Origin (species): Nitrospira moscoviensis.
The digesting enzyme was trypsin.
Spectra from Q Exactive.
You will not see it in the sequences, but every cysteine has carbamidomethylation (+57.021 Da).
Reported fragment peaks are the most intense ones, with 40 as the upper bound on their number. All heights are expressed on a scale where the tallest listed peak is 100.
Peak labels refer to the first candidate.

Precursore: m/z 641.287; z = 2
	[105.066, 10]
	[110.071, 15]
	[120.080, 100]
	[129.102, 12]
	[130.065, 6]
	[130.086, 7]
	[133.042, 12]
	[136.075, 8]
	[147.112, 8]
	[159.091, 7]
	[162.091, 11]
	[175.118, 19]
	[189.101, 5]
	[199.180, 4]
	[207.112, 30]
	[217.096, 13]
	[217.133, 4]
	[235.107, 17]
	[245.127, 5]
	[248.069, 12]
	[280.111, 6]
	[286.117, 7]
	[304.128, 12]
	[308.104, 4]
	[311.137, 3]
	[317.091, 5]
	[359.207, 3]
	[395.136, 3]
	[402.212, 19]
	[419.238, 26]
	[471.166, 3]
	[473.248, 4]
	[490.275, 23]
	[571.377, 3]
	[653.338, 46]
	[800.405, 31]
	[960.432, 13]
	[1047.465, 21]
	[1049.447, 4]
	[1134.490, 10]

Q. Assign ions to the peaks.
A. 175.118 y1+; 419.238 y3+; 490.275 y4+; 653.338 y5+; 800.405 y6+; 960.432 y7+; 1047.465 y8+; 1134.490 y9+; 235.107 b2+; 402.212 y3-NH3+; 473.248 y4-NH3+; 217.096 b2-H2O+; 304.128 b3-H2O+; 207.112 a2+; 217.133 internal PF-CO; 245.127 internal PF; 248.069 internal SC; 280.111 internal CF-CO; 308.104 internal CF; 311.137 internal FY; 395.136 internal SCF; 471.166 internal CFY; 120.080 imm(F); 133.042 imm(C(cam)); 136.075 imm(Y)

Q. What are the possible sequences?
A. FSSCFYAPFR [confident]

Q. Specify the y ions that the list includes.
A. y1, y3, y4, y5, y6, y7, y8 and y9.

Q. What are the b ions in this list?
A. b2.

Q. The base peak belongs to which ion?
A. The m/z 120.080 peak is imm(F), meaning the immonium ion of phenylalanine.